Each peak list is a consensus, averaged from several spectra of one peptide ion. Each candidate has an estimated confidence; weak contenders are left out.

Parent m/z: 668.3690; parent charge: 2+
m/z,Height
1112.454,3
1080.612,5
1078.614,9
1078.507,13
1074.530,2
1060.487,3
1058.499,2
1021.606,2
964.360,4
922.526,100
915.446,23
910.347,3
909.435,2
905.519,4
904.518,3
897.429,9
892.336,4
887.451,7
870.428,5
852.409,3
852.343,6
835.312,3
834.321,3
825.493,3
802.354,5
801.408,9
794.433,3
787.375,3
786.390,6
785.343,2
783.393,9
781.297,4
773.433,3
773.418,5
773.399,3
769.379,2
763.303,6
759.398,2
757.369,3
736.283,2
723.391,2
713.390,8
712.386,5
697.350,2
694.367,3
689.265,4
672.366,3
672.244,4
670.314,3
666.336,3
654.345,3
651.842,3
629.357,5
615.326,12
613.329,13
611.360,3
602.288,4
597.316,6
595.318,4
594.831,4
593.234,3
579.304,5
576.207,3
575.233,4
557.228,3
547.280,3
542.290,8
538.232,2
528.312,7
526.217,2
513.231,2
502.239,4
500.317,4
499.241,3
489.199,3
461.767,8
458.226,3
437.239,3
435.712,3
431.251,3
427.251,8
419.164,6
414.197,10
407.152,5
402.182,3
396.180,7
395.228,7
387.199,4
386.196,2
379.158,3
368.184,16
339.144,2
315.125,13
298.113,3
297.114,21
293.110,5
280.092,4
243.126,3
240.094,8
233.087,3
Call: EQGVPLVAFTFK (very high, 99%)
Modified residues: none; Molecular formula: C64H98N14O17; Cleavages seen: 8 of 11; Stretches of unproven order: E1-Q2, T10-K12
Labelled peaks: 395.228: y3 +TFK | 542.290: y4 +F | 613.329: y5 +A | 712.386: y6 +V | 825.493: y7 +L | 922.526: y8 +P | 461.767: y8++ | 1021.606: y9 +V | 1078.614: y10 +G | 315.125: b3 +EQG | 414.197: b4 +V | 723.391: b7 +PLV | 794.433: b8 +A | 595.318: y5-H2O | 694.367: y6-H2O | 904.518: y8-H2O | 905.519: y8-NH3 | 594.831: y11-H2O++ | 240.094: b2-H2O | 297.114: b3-H2O | 396.180: b4-H2O | 386.196: a4 | 528.312: int. PLVAF | 629.357: int. PLVAFT | 298.113: b3-H2O iso1

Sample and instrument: Sample origin: Zea mays. Fragment ions were generated by CID.